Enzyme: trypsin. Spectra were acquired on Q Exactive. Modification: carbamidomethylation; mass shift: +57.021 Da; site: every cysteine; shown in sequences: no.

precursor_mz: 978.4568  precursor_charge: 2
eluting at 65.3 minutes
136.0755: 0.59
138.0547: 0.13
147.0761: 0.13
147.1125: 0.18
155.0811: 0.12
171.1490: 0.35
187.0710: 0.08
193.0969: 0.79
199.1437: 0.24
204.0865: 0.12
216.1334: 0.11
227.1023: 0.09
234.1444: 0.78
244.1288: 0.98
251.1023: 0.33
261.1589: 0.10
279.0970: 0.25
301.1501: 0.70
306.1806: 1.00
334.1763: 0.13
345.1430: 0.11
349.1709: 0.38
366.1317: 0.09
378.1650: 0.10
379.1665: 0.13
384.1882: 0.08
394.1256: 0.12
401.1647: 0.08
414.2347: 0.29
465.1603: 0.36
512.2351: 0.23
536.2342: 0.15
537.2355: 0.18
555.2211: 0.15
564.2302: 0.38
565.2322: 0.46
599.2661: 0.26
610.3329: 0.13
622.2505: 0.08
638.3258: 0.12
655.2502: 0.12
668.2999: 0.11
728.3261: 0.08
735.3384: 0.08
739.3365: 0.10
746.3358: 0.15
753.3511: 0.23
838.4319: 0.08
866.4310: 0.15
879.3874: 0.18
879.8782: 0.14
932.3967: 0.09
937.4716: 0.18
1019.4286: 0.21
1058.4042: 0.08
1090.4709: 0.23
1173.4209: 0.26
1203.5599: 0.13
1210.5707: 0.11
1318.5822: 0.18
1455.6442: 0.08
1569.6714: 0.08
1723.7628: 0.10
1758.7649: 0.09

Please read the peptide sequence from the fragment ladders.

Precursor neutral mass is 1954.899 Da (m/z 978.4568, charge state 2+).

y series read C-terminus first; origin at water plus a proton (19.018):
y1 147.1125: +128.0947 = K
y2 234.1444: +87.0319 = S
y3 349.1709: +115.0265 = D
y4 512.2351: +163.0642 = Y
y5 599.2661: +87.0310 = S
y6 746.3358: +147.0697 = F
y? 932.3967: +186.0609 = perhaps W, or A + D, or E + G (order unknown)
y? 1019.4286: +87.0319 = S
y? 1090.4709: +71.0423 = A
y? 1203.5599: +113.0890 = L/I
y? 1318.5822: +115.0223 = D
y? 1455.6442: +137.0620 = H
y? 1569.6714: +114.0272 = possibly N, or G + G
Mass difference, last y ion to MH+: 386.23 = an unread stretch

b series, read from the N-terminus, starting from a proton (1.007):
b2 199.1437: +198.1364 = possibly V + V
b? 638.3258: +439.1821 = an unread stretch
b? 753.3511: +115.0253 = D
b? 866.4310: +113.0799 = L/I
b? 937.4716: +71.0406 = A
b? 1210.5707: +273.0991 = perhaps C(+57.02) + L/I, or S + W (order unknown)

From b 199.1437, y 1569.6714 and the neutral mass: 188.10 = perhaps S + T (order unknown)

These singly charged ions give only part of the sequence: [198.1364 Da][188.10 Da][114.0272 Da]HDLAS[186.0609 Da]FSYDSK. I and L are not distinguished.

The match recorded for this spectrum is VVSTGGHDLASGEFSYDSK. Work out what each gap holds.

VV weighs 198.137, for the gap of 198.1364.
ST weighs 188.080, for the gap of 188.10.
GG weighs 114.043, for the gap of 114.0272.
GE weighs 186.064, for the gap of 186.0609.
Whole peptide: calculated 1954.891 Da, measured 1954.899.

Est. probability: 99%
Fragment matches: 136.0755 is immonium Y, 147.1125 is y1, 171.1490 is a2, 199.1437 is b2, 216.1334 is y2-H2O, 234.1444 is y2, 349.1709 is y3, 366.1317 is SYD internal, 512.2351 is y4, 599.2661 is y5, 610.3329 is a7, 638.3258 is b7, 728.3261 is y13^2, 735.3384 is b8-H2O, 746.3358 is y6, 753.3511 is b8, 866.4310 is b9, 879.3874 is y17^2, 932.3967 is y8, 937.4716 is b10, 1019.4286 is y9, 1090.4709 is y10, 1203.5599 is y11, 1210.5707 is b13, 1318.5822 is y12, 1455.6442 is y13, 1569.6714 is y15